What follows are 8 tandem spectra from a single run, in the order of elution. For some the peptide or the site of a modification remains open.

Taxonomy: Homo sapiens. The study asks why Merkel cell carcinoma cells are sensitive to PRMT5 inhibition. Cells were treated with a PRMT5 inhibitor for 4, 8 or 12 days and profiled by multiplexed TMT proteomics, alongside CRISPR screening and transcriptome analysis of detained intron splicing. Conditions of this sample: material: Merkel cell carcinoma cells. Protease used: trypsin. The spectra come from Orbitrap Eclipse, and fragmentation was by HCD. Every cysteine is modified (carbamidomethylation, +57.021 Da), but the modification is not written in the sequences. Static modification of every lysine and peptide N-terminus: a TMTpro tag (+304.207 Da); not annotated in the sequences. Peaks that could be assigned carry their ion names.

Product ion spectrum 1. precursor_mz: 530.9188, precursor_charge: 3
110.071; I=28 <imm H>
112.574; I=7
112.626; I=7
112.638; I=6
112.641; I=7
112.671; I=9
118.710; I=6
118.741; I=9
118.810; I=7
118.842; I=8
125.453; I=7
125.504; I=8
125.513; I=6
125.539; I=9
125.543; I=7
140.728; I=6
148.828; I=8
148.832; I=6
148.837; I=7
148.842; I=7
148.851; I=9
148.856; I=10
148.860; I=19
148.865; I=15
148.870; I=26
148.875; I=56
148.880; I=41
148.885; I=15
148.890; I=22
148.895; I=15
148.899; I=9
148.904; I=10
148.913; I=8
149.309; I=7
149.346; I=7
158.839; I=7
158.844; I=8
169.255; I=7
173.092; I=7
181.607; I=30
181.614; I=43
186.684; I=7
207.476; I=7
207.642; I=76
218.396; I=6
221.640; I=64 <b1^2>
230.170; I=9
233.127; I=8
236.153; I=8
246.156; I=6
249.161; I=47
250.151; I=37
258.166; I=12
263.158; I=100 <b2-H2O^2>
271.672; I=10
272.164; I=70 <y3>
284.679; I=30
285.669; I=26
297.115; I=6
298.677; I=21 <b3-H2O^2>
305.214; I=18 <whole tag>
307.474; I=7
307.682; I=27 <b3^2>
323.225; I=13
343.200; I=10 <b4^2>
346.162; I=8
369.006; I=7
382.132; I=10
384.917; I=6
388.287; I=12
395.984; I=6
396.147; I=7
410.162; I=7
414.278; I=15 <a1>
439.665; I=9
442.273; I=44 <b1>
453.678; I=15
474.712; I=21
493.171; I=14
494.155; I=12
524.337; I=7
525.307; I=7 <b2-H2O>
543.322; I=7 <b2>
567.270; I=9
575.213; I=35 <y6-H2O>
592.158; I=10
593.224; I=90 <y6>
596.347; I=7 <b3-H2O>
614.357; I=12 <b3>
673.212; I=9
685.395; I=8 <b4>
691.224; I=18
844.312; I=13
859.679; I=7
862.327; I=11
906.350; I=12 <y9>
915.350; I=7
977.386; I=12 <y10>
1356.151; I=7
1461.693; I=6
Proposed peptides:
1) HTAAPTDPADGPV and a calcium ion in place of two protons (+37.947 Da), position not fixed by the fragments | fairly high
Measured neutral mass: 1589.735 Da

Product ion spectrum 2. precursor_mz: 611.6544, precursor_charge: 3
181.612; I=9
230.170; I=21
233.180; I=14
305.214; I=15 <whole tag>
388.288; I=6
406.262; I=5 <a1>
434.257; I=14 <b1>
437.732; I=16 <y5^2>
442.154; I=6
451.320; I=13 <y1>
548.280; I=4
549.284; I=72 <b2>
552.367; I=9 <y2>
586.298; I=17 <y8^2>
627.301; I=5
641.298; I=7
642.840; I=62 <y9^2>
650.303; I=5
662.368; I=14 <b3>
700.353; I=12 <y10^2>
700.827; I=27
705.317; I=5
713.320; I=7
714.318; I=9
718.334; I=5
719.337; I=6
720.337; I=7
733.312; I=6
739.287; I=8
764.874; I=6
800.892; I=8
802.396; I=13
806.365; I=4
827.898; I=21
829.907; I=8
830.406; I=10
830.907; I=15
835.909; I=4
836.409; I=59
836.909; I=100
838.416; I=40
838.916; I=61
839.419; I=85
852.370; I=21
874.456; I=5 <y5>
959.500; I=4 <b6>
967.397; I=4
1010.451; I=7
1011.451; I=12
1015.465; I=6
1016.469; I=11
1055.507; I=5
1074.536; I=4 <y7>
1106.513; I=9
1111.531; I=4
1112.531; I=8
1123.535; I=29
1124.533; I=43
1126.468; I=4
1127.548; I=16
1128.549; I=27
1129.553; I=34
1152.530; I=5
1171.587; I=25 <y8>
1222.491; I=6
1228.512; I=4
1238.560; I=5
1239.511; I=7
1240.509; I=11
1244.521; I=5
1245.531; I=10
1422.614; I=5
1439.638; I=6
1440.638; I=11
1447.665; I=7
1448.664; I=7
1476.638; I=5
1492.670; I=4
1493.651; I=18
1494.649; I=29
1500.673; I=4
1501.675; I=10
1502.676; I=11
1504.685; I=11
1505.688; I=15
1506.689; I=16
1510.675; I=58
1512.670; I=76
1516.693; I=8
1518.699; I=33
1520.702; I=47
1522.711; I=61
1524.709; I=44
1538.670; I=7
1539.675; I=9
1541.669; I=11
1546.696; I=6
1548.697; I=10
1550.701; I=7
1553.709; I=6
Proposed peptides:
1) EDLPAENGETK, carrying a sodium ion in place of a proton (+21.982 Da) at an undetermined site | fairly high
Measured neutral mass: 1831.941 Da

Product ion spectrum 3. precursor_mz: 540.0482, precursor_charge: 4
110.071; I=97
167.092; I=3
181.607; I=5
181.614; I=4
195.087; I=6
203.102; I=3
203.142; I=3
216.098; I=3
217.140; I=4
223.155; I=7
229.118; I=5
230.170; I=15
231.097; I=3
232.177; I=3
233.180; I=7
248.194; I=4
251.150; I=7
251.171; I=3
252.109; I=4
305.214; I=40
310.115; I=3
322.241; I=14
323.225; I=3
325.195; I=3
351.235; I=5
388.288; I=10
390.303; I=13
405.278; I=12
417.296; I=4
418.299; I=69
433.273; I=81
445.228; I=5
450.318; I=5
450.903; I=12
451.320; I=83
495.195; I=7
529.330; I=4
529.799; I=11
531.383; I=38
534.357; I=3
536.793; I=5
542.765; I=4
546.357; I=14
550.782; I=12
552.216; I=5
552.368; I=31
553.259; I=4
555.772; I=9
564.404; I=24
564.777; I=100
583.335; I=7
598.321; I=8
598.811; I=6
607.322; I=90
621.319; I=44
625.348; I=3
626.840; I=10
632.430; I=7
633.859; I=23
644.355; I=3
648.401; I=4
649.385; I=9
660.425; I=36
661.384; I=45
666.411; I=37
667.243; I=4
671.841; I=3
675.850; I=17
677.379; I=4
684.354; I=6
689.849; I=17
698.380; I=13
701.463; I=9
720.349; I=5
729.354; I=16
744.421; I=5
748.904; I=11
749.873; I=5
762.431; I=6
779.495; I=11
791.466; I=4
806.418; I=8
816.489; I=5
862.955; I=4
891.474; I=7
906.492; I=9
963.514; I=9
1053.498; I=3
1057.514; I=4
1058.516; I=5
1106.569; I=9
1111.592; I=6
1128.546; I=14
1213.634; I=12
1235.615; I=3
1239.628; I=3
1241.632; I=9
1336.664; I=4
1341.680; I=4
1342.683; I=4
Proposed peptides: no reliable match
Measured neutral mass: 2156.164 Da

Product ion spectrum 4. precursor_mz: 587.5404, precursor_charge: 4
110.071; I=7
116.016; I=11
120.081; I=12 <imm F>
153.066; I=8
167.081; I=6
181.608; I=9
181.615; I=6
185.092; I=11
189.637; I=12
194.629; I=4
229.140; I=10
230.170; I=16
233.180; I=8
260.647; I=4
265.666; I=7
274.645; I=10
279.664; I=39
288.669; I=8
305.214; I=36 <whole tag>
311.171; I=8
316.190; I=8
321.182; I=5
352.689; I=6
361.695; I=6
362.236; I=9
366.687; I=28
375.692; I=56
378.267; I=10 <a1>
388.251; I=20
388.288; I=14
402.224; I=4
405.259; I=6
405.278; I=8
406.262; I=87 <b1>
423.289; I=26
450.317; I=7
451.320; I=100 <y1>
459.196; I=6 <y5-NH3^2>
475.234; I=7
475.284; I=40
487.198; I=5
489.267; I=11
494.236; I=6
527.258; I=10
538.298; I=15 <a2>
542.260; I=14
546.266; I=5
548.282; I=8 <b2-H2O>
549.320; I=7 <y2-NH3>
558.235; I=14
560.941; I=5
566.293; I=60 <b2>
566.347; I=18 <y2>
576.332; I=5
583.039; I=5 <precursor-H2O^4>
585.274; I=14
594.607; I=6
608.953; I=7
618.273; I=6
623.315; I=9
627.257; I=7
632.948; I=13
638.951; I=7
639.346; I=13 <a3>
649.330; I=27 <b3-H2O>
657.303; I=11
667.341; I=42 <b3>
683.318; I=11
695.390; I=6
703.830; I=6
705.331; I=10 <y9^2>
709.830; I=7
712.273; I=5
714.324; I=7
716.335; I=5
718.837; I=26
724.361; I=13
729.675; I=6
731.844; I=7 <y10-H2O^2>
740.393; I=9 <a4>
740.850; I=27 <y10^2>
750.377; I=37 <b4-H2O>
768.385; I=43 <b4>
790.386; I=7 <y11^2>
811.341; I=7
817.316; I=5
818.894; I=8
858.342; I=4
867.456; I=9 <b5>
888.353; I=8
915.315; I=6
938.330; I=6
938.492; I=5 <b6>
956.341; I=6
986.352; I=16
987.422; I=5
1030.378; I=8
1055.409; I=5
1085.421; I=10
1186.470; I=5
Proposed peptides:
1) TCTTVAFTQVNSEDK with a calcium ion in place of two protons (+37.947 Da); the site is not settled | fairly high
Measured neutral mass: 2346.132 Da

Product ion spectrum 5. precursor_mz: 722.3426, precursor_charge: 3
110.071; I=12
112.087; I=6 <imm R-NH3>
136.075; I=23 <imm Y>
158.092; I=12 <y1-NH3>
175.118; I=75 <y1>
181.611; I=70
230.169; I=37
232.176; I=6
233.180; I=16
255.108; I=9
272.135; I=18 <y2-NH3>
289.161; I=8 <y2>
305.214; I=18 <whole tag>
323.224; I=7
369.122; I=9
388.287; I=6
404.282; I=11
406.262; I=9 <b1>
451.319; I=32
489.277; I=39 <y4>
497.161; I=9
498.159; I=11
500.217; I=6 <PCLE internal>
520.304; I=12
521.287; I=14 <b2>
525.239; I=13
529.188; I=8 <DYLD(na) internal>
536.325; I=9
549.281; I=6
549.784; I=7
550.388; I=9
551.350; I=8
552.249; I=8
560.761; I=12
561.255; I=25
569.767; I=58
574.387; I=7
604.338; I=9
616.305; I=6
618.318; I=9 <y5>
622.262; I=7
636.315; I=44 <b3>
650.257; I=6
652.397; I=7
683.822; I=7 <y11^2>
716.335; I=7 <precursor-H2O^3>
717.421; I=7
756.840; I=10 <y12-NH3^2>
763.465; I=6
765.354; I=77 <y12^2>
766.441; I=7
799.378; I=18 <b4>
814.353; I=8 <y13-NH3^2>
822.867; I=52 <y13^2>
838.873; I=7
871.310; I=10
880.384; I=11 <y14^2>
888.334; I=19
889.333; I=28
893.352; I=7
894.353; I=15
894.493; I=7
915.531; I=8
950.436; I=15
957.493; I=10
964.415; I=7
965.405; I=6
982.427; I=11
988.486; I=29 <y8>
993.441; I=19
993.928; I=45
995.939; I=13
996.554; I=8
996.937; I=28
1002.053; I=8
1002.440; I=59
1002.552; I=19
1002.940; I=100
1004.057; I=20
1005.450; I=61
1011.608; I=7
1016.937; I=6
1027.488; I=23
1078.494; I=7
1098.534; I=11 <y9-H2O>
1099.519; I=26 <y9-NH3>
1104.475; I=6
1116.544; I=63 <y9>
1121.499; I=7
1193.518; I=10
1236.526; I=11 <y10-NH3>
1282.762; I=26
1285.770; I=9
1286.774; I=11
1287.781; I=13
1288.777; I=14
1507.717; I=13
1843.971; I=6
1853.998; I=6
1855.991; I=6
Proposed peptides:
1) TDDYLDQPCLETVNR plus a sodium ion in place of a proton (+21.982 Da), site not determined | fairly high
Measured neutral mass: 2164.006 Da

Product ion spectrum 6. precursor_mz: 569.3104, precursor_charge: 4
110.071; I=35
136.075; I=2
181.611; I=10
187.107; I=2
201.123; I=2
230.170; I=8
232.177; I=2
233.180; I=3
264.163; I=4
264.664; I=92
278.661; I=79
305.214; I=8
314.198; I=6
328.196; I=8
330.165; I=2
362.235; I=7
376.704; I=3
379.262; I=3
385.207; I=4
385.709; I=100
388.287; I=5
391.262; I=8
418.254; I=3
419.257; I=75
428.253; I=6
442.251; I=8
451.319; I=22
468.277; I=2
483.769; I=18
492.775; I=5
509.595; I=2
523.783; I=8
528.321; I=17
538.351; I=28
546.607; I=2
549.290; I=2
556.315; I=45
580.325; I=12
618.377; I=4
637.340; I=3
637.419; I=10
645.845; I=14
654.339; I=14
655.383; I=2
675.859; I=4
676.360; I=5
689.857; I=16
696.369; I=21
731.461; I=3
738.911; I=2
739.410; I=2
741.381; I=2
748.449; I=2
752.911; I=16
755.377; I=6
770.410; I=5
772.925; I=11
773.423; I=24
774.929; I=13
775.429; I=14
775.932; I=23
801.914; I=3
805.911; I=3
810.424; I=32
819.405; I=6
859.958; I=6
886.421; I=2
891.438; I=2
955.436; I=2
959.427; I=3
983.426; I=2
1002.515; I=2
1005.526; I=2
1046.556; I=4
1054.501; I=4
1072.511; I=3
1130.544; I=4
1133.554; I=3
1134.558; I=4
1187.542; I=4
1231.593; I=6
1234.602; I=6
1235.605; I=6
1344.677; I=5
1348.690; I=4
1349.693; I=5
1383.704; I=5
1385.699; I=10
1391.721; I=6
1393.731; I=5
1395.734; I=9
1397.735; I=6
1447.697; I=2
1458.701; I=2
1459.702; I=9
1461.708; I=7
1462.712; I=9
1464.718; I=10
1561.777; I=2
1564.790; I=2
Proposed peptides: unidentified
Measured neutral mass: 2273.212 Da

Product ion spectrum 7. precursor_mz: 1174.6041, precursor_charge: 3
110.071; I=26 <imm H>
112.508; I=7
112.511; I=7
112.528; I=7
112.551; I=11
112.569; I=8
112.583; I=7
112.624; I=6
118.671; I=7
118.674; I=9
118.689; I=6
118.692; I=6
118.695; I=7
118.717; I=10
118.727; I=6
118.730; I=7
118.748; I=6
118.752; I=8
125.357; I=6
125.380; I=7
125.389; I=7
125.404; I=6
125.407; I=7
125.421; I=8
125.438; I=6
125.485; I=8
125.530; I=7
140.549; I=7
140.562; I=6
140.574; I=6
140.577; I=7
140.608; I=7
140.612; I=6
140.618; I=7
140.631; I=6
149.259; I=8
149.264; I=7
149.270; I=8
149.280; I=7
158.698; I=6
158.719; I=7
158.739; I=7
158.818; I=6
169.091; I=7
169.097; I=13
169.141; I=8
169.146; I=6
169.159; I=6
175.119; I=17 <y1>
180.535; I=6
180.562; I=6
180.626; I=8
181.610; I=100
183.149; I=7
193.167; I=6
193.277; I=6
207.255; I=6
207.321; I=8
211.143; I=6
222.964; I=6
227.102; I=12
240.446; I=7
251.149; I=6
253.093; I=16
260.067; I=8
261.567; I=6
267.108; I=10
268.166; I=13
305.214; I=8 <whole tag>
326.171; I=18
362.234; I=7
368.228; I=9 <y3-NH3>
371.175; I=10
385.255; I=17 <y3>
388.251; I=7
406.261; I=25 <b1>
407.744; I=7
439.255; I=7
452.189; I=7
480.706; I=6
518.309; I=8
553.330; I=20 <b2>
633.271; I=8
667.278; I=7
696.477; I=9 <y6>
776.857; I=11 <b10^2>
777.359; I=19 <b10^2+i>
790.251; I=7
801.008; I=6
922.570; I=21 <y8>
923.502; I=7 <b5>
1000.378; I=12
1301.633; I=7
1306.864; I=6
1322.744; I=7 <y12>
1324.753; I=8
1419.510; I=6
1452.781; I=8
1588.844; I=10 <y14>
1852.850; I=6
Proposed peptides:
1) TFPLCFDDHDPAVIHENASQPEVLVPIR at M+1 | fairly high
Theoretical neutral mass: 3519.7781 Da
Measured neutral mass: 3520.790 Da (M+1 peak)
Residues the ladder does not order: P3-C5, F6-D10, P11-I14, H15-E16, N17-Q20, P21-E22, V23-V25, P26-I27

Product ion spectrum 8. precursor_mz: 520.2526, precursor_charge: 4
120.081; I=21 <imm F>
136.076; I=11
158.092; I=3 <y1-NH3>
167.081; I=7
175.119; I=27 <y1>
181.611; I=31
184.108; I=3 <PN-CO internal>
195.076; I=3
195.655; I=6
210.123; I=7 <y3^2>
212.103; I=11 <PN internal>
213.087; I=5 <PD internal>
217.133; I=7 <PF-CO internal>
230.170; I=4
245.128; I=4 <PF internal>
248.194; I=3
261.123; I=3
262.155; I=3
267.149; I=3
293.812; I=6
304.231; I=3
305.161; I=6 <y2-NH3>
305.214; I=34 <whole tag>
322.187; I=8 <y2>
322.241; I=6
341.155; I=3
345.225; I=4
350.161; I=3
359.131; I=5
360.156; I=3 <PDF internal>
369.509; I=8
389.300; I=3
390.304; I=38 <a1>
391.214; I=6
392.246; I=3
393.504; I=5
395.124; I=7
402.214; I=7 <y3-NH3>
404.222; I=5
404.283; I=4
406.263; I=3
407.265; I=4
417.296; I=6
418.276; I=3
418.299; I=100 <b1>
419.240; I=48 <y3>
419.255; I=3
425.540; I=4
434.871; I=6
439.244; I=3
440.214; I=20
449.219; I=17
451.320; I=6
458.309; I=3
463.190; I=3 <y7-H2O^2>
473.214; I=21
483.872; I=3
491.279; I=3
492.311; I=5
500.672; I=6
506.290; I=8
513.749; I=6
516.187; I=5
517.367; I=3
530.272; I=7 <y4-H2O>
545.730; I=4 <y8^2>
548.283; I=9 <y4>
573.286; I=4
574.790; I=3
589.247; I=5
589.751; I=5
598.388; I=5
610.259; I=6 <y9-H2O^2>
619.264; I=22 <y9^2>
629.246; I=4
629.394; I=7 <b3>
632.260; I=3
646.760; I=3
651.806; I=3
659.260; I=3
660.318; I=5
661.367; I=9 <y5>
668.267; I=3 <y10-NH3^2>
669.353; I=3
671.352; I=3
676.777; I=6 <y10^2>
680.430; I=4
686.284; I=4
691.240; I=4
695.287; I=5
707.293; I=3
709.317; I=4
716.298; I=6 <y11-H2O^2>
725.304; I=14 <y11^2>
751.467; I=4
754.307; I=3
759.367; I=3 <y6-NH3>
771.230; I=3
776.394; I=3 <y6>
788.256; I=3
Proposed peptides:
1) IPNPDFFEDLEPFR and a calcium ion in place of two protons (+37.947 Da), position not fixed by the fragments | fairly high
Measured neutral mass: 2076.981 Da